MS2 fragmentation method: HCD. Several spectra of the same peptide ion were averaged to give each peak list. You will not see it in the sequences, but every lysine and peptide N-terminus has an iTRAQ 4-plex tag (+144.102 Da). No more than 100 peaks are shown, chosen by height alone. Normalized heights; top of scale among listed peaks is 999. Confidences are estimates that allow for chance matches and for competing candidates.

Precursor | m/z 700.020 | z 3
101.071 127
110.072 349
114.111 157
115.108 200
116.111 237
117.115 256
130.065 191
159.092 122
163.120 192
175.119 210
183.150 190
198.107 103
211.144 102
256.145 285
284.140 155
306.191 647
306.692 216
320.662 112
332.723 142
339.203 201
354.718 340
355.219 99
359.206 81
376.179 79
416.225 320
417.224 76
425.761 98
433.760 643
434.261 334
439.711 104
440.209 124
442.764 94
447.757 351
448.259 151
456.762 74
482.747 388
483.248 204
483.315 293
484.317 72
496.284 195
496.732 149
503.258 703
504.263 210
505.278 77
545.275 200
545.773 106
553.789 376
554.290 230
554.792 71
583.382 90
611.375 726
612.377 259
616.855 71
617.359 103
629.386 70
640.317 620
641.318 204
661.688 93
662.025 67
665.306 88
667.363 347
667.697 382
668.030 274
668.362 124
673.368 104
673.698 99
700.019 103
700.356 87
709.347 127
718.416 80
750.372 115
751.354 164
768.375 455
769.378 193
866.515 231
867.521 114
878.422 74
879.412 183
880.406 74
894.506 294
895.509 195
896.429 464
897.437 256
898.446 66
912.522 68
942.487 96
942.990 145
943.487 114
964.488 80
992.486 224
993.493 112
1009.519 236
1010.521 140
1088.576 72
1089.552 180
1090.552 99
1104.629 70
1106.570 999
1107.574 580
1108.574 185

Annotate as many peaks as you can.
1106.570 (y10); 611.375 (b4-H3PO4); 503.258 (y5); 306.191 (b4-H3PO4 2+); 640.317 (y6); 1107.574 (y10 13C); 896.429 (y8); 768.375 (y7); 667.697 (p-H3PO4 3+ 13C); 553.789 (y10 2+); 447.757 (b6-H3PO4 2+); 110.072 (Imm-H); 667.363 (p-H3PO4 3+); 354.718 (b5-H3PO4 2+); 416.225 (y4); 894.506 (b6-H3PO4); 483.315 (b3-H3PO4); 256.145 (internal PW-CO); 668.030 (p-H3PO4 3+ 13C2); 612.377 (b4-H3PO4 13C); 897.437 (y8 13C); 117.115 (reporter); 116.111 (reporter); 1009.519 (y9); 554.290 (y10 2+ 13C); 992.486 (b6); 306.692 (b4-H3PO4 2+ 13C); 504.263 (y5 13C); 175.119 (y1); 641.318 (y6 13C); 339.203 (internal PLQ); 115.108 (reporter); 545.275 (b7 2+); 496.284 (b7-H3PO4 2+); 895.509 (b6-H3PO4 13C); 769.378 (y7 13C); 183.150 (internal PL-CO); 1108.574 (y10 13C2); 879.412 (y8-NH3); 751.354 (y7-NH3); 114.111 (reporter); 284.140 (internal PW); 448.259 (b6-H3PO4 2+ 13C); 1010.521 (y9 13C); 101.071 (Imm-Q); 709.347 (b4); 668.362 (p-H3PO4 3+ 13C3); 440.209 (y8-NH3 2+); 159.092 (Imm-W); 750.372 (y7-H2O); 320.662 (y6 2+); 993.493 (b6 13C); 545.773 (b7 2+ 13C); 439.711 (y8-H2O 2+); 700.019 (p 3+); 617.359 (b9-H3PO4 2+ 13C); 211.144 (internal PL); 355.219 (b5-H3PO4 2+ 13C); 700.356 (p 3+ 13C); 359.206 (y3); 964.488 (a6); 376.179 (y7-NH3 2+); 417.224 (y4 13C); 878.422 (y8-H2O); 880.406 (y8-NH3 13C); 484.317 (b3-H3PO4 13C); 616.855 (b9-H3PO4 2+); 554.792 (y10 2+ 13C2); 898.446 (y8 13C2)

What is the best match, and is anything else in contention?
1. RLS(ph)QPWPLQQHSGPSR [99%]

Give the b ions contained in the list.
b4, b6 and b7.

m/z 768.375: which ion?
m/z 768.375 is due to y7, that is, the last 7 residues (QHSGPSR), charge 1+.

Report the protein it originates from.
Latent-transforming growth factor beta-binding protein 2 (Ltbp2, O08999), residues 268 to 283.